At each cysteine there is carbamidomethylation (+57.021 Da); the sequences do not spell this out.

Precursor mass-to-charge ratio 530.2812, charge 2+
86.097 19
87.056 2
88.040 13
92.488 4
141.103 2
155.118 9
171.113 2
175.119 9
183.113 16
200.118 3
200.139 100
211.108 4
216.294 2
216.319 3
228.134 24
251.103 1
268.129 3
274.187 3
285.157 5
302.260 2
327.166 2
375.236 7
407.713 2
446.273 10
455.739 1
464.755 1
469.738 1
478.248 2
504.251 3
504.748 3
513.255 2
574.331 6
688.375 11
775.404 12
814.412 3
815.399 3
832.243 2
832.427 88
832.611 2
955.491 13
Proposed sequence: NLGSNQATVR
P(correct): 99%
Also possible: none close
Modifications: none
Molecular formula: C42H74N16O16
Theoretical neutral mass: 1058.5469 Da
Share of listed intensity explained: 78%
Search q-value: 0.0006
From protein: Uncharacterized protein (Esi_0317_0029, D7FWX7)
Organism: Ectocarpus siliculosus
Order taken from the database: N1-L2
Peaks accounted for: 86.097 -> L/I immonium; 87.056 -> a1; 171.113 -> int. LG; 175.119 -> y1; 200.139 -> a2; 211.108 -> b2-NH3; 228.134 -> b2; 268.129 -> b3-NH3; 274.187 -> y2; 285.157 -> b3; 375.236 -> y3; 407.713 -> y8-H2O++; 446.273 -> y4; 574.331 -> y5; 688.375 -> y6; 775.404 -> y7; 814.412 -> y8-H2O; 815.399 -> y8-NH3; 832.427 -> y8

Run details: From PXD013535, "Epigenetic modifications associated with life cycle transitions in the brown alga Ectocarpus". Sampled organism(s): Ectocarpus siliculosus. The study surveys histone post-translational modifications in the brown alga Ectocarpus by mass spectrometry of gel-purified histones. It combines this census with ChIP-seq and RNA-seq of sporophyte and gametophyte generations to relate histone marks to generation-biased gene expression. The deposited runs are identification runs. Sample details: strain: Ec32; material: histones from isolated nuclei; extract: acid-extracted histones, SDS-PAGE gel band, protease digest. The peptides result from digestion with trypsin. Instrument: Q Exactive HF-X (fragmentation by HCD).